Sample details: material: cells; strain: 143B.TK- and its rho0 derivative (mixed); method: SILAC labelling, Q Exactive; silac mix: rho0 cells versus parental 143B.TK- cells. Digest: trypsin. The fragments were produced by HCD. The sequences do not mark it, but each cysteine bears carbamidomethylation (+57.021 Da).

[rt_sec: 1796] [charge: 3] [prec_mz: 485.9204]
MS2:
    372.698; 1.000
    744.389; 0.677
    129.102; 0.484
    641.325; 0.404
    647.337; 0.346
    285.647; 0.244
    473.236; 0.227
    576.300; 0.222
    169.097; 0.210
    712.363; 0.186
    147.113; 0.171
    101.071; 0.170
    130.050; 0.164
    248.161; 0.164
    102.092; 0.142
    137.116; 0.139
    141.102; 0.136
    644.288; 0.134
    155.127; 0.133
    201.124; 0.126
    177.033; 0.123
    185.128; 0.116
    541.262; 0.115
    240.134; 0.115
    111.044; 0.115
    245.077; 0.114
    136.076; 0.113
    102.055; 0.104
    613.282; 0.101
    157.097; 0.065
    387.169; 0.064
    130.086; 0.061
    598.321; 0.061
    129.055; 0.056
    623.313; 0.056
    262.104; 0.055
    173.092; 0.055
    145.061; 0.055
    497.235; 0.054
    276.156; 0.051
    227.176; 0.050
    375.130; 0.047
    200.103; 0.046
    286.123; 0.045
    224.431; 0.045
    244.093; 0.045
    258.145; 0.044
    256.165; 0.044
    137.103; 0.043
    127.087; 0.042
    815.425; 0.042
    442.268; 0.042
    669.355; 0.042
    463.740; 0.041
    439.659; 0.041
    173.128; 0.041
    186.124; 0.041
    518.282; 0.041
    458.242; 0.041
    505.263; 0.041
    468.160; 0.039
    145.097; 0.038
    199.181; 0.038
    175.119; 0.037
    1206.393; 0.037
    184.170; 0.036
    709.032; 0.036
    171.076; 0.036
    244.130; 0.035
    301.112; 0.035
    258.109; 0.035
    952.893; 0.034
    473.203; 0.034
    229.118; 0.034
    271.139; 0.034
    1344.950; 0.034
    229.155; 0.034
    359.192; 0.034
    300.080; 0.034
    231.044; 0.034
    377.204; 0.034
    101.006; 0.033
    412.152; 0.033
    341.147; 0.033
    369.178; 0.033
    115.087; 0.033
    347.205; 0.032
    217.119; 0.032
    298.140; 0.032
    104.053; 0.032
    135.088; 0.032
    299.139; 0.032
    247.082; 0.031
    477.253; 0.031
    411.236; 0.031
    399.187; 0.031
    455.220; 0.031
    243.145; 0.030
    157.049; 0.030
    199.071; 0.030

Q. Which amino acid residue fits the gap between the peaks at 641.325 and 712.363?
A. The residue matching the gap of 71.038 is alanine (A), residue mass 71.037.

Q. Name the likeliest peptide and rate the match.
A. [Carbamyl]-KTEAPAAPAAQETK (0.99)

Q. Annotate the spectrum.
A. {"immonium Q": 101.071, "immonium E": 102.055, "y_1-18": 129.102, "y_1-17": 130.086, "int(AP-28)": 141.102, "y_1": 147.113, "int(AP)": 169.097, "int(AQ)": 200.103, "int(APA)": 240.134, "y_4-18(2+)": 244.130, "y_2": 248.161, "int(QE)": 258.109, "int(AAQ)": 271.139, "b_5(2+)": 285.647, "int(EAP)": 298.140, "y_3-18": 359.192, "int(EAPA)": 369.178, "y_7(2+)": 372.698, "y_3": 377.204, "int(TEAP)": 399.187, "b_4": 473.236, "int(PAAQE)": 497.235, "y_4": 505.263, "y_5": 576.300, "b_6-18": 623.313, "b_6": 641.325, "y_6": 647.337, "b_7": 712.363, "y_7": 744.389, "y_8": 815.425}

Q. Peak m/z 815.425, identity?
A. The identity of the m/z 815.425 peak is y_8: the last 8 residues (APAAQETK), charge 1+.

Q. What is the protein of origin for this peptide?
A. Brain acid soluble protein 1 (BASP1, P80723), residues 150 to 163.

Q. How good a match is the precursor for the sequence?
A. That is an error of +2.0 ppm, since the calculated m/z is 485.9195.

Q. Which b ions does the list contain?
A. b4, b5, b6 and b7.